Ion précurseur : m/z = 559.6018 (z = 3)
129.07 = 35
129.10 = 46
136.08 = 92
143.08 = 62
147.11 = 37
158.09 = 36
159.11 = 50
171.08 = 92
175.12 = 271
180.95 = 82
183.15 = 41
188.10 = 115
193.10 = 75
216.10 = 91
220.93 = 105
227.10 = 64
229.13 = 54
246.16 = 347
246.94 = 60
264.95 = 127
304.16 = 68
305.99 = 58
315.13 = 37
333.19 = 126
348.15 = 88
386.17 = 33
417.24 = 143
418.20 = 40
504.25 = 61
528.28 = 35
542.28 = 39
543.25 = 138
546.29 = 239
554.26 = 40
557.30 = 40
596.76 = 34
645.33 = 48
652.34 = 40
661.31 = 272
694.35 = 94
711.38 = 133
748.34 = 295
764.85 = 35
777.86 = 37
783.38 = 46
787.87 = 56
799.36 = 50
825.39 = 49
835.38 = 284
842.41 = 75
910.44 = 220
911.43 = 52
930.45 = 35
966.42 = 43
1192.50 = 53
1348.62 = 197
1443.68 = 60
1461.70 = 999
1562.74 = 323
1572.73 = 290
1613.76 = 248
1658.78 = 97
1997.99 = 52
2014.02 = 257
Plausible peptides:
#1 NTLRPEMSSDEIER (firm)
Mods: none | Chemical formula: C67H113N21O27S | Monoisotopic mass: 1675.7835 Da | Share of listed intensity explained: 53% | Backbone bonds with an ion: 12 of 13 | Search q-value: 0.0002 | Observed mass: 1675.784 Da
Assignments:
129.07 = 35 [?]
129.10 = 46 [?]
136.08 = 92 [?]
143.08 = 62 [?]
147.11 = 37 [?]
158.09 = 36 [y1-NH3]
159.11 = 50 [?]
171.08 = 92 [?]
175.12 = 271 [y1]
180.95 = 82 [?]
183.15 = 41 [?]
188.10 = 115 [a2]
193.10 = 75 [?]
216.10 = 91 [b2]
220.93 = 105 [?]
227.10 = 64 [int. PE]
229.13 = 54 [?]
246.16 = 347 [?]
246.94 = 60 [?]
264.95 = 127 [?]
304.16 = 68 [y2]
305.99 = 58 [?]
315.13 = 37 [?]
333.19 = 126 [?]
348.15 = 88 [?]
386.17 = 33 [?]
417.24 = 143 [y3]
418.20 = 40 [?]
504.25 = 61 [?]
528.28 = 35 [y4-H2O]
542.28 = 39 [?]
543.25 = 138 [?]
546.29 = 239 [y4]
554.26 = 40 [?]
557.30 = 40 [?]
596.76 = 34 [y10^2]
645.33 = 48 [?]
652.34 = 40 [?]
661.31 = 272 [y5]
694.35 = 94 [b6-NH3]
711.38 = 133 [b6]
748.34 = 295 [y6]
764.85 = 35 [?]
777.86 = 37 [?]
783.38 = 46 [?]
787.87 = 56 [?]
799.36 = 50 [?]
825.39 = 49 [b7-NH3]
835.38 = 284 [y7]
842.41 = 75 [b7]
910.44 = 220 [?]
911.43 = 52 [b8-H2O]
930.45 = 35 [?]
966.42 = 43 [y8]
1192.50 = 53 [y10]
1348.62 = 197 [y11]
1443.68 = 60 [y12-H2O]
1461.70 = 999 [y12]
1562.74 = 323 [y13]
1572.73 = 290 [?]
1613.76 = 248 [?]
1658.78 = 97 [?]
1997.99 = 52 [?]
2014.02 = 257 [?]

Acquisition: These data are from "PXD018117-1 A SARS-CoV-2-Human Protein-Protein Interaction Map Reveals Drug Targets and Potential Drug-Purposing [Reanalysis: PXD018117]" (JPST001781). Affinity-purification mass spectrometry was used to map physical interactions between 26 SARS-CoV-2 proteins, used as baits, and human host proteins in cultured human cells, to find druggable host factors. Tagged SARS-CoV-2 proteins expressed in human cells, affinity purified with interacting host proteins, digested and analysed by LC-MS/MS on a Q Exactive Plus; results processed with MaxQuant. Proteins were proteolysed with trypsin. Note that the instrument was Q Exactive Plus.